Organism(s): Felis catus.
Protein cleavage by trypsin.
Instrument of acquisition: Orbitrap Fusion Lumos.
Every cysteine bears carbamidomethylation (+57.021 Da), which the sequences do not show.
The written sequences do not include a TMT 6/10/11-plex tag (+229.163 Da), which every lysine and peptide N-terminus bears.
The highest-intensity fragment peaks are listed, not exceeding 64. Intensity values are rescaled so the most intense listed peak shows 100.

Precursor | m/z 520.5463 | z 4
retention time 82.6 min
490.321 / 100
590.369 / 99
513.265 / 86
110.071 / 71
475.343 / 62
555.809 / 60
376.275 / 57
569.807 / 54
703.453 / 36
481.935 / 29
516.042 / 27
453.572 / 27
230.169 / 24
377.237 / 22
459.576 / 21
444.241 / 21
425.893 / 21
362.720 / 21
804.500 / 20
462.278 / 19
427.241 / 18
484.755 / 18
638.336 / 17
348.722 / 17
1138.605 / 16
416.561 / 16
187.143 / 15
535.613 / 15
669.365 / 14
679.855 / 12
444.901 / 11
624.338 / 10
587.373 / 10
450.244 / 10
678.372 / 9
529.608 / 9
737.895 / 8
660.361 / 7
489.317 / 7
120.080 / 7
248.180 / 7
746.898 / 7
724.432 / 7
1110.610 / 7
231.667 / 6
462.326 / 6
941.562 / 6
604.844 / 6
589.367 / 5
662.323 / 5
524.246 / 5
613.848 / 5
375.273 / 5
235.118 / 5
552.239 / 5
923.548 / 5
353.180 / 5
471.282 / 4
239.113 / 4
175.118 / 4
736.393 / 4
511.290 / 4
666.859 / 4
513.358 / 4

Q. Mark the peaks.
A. y1 +K = 376.275; y2 +V = 475.343; y3 +D = 590.369; y4 +I = 703.453; y5 +T = 804.500; y6 +H = 941.562; y6(2+) = 471.282; y9(2+) +N[+0.9840]GI = 613.848; y10(2+) +E = 678.372; y11(2+) +H = 746.898; b1 +F = 377.237; b2 +I = 490.321; b3 +P = 587.373; b4 +H = 724.432; b4(2+) = 362.720; b5(2+) +E = 427.241; b6(2+) +N[+0.9840] = 484.755; b7(2+) +G = 513.265; b8 +I = 1138.605; b8(2+) = 569.807; b9(2+) +H = 638.336; b9(3+) = 425.893; b10(3+) +T = 459.576; b12(3+) +ID = 535.613; y6-H2O = 923.548; y6-H2O(2+) = 462.278; y9-H2O(2+) = 604.844; y10-H2O(2+) = 669.365; y11-H2O(2+) = 737.895; b10-H2O(2+) = 679.855; b11-H2O(2+) = 736.393; a2 = 462.326; a8 = 1110.610; p-H2O(4+) = 516.042; internal PH = 235.118; internal HT = 239.113; H immonium = 110.071; F immonium = 120.080; tag ion = 230.169

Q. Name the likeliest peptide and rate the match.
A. FIPHEN[+0.9840]GIHTIDVK
Assignment confidence: 0.99